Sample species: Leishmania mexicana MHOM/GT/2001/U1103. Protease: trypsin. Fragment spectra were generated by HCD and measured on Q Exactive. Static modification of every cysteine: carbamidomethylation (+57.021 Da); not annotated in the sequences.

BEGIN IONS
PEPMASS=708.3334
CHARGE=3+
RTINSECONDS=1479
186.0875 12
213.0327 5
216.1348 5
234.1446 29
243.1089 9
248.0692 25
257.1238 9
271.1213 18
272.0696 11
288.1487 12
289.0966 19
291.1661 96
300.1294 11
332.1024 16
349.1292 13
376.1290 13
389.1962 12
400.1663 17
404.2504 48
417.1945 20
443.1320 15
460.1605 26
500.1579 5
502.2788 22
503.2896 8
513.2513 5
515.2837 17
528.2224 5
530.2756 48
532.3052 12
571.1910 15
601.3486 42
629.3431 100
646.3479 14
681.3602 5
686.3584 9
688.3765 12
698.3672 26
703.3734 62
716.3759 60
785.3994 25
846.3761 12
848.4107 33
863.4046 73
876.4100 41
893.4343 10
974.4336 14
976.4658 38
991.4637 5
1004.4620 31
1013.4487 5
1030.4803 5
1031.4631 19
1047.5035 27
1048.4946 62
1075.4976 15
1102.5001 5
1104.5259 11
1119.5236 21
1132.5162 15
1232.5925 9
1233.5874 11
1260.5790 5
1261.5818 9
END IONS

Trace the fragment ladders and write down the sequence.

Neutral precursor mass: 2121.978 Da, from m/z 708.3334 at charge 3+.

The y series is read from the C-terminus and starts from water plus a proton (19.018):
y2 234.1446: +215.1268 = maybe K + S; order not shown
y3 291.1661: +57.0215 = G
y4 404.2504: +113.0843 = L/I
y5 532.3052: +128.0548 = Q
y6 646.3479: +114.0427 = N
y7 703.3734: +57.0255 = G
y8 863.4046: +160.0312 = C(+57.02)
y9 991.4637: +128.0591 = Q
y10 1048.4946: +57.0309 = G
y11 1119.5236: +71.0290 = A
Step from the final y ion to the whole peptide (MH+): 1003.46 = unidentified residues

b-ion ladder, read starting at the N-terminus, from a single proton (1.007):
b2 288.1487: +287.1414 = maybe M + R, or T + W; order not shown
b3 417.1945: +129.0458 = E
b4 530.2756: +113.0811 = L/I
b5 629.3431: +99.0675 = V
b6 716.3759: +87.0328 = S
b7 876.4100: +160.0341 = C(+57.02)
b8 1004.4620: +128.0520 = Q
b9 1075.4976: +71.0356 = A
b10 1132.5162: +57.0186 = G
b11 1260.5790: +128.0628 = Q

These steps get as far as [287.1414]ELVSCQAGQCGNQLG[215.1268], leaving the gaps open. L stands for leucine or isoleucine, which have the same mass.

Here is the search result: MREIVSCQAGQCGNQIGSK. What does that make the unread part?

Gap 287.1414 -> MR (287.142)
Gap 215.1268 -> SK (215.127)
Total: 2121.972 Da calculated, 2121.978 Da from the precursor.

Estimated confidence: 99%
Peak identities:
629.34: b5
291.17: y3
863.40: y8
703.37: y7
1048.49: y10
716.38: b6
404.25: y4
530.28: b4
601.35: a5
876.41: b7
976.47: a8
848.41: a7
1004.46: b8
234.14: y2
1047.50: a9
698.37: b6-H2O
460.16: QCGN internal
248.07: SC internal
502.28: a4
1119.52: y11
417.19: b3
1031.46: y10-NH3
289.10: CQ internal
271.12: b2-NH3
515.28: y5-NH3
400.17: b3-NH3
332.10: CGN internal
1075.50: b9
1132.52: b10
646.35: y6
974.43: y9-NH3
376.13: SCQ internal
688.38: a6
186.09: GQ internal
288.15: b2
846.38: y8-NH3
532.31: y5
389.20: a3
1104.53: a10
1233.59: a11+i
300.13: GNQ internal
257.12: b4-NH3^2
1232.59: a11
243.11: NQ internal
1260.58: b11
1102.50: y11-NH3
1030.48: y10-H2O
991.46: y9
513.25: b4-NH3
216.13: y2-H2O